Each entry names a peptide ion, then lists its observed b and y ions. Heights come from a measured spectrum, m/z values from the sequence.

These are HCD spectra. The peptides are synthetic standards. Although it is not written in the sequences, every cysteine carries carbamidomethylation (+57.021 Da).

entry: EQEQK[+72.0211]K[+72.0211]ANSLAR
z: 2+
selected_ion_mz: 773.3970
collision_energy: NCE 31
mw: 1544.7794
peak_mz: [175.119, 246.156, 258.108, 359.240, 387.151, 446.272, 458.225, 560.315, 631.352, 644.846, 708.876, 715.326, 831.468, 986.479, 1031.584, 1159.643, 1288.686]
height: [1000, 138, 137, 77, 54, 93, 28, 172, 369, 8, 8, 54, 299, 30, 123, 91, 16]
ion: ["y1", "y2", "b2", "y3", "b3", "y4", "b6^2", "y5", "y6", "y10^2", "y11^2", "b5", "y7", "b7", "y8", "y9", "y10"]

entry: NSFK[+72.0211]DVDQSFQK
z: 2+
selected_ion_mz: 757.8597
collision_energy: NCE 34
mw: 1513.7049
peak_mz: [147.113, 202.082, 275.171, 349.151, 422.240, 509.272, 549.267, 583.788, 637.330, 657.322, 664.294, 752.357, 763.362, 851.426, 966.453, 1166.569, 1313.637, 1400.669]
height: [110, 287, 160, 285, 182, 278, 47, 51, 238, 31, 52, 449, 11, 344, 1000, 532, 169, 16]
ion: ["y1", "b2", "y2", "b3", "y3", "y4", "b4", "y9^2", "y5", "y10^2", "b5", "y6", "b6", "y7", "y8", "y9", "y10", "y11"]

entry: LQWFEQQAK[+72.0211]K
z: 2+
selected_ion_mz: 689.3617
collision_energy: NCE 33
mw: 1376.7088
peak_mz: [147.113, 242.150, 347.229, 418.266, 428.229, 546.325, 575.298, 674.383, 803.426, 950.494, 1136.573]
height: [292, 1000, 507, 294, 135, 199, 40, 243, 560, 671, 995]
ion: ["y1", "b2", "y2", "y3", "b3", "y4", "b4", "y5", "y6", "y7", "y8"]

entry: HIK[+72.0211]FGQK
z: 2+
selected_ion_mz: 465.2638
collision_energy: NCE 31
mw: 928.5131
peak_mz: [147.113, 240.134, 251.150, 275.171, 299.671, 328.182, 332.193, 340.192, 451.266, 479.261, 598.335, 655.356, 679.377, 783.415, 792.461]
height: [1000, 212, 490, 474, 13, 240, 200, 7, 228, 246, 182, 250, 777, 184, 301]
ion: ["y1", "y4^2", "b2", "y2", "b4^2", "b5^2", "y3", "y5^2", "b3", "y4", "b4", "b5", "y5", "b6", "y6"]

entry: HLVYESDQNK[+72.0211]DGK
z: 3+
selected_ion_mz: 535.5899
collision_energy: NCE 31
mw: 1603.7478
peak_mz: [147.113, 204.134, 251.150, 260.142, 317.164, 319.161, 321.666, 350.219, 381.193, 438.707, 513.282, 519.277, 543.746, 633.320, 642.325, 643.804, 701.318, 729.357, 734.352, 761.379, 844.384, 876.406, 963.438, 972.442, 1086.485]
height: [225, 631, 927, 30, 68, 419, 19, 706, 87, 6, 1000, 457, 12, 565, 448, 33, 32, 174, 4, 219, 171, 175, 161, 90, 21]
ion: ["y1", "y2", "b2", "y4^2", "y5^2", "y3", "b5^2", "b3", "y6^2", "y7^2", "b4", "y4", "b9^2", "y5", "b5", "b10^2", "b11^2", "b6", "y12^2", "y6", "b7", "y7", "y8", "b8", "b9"]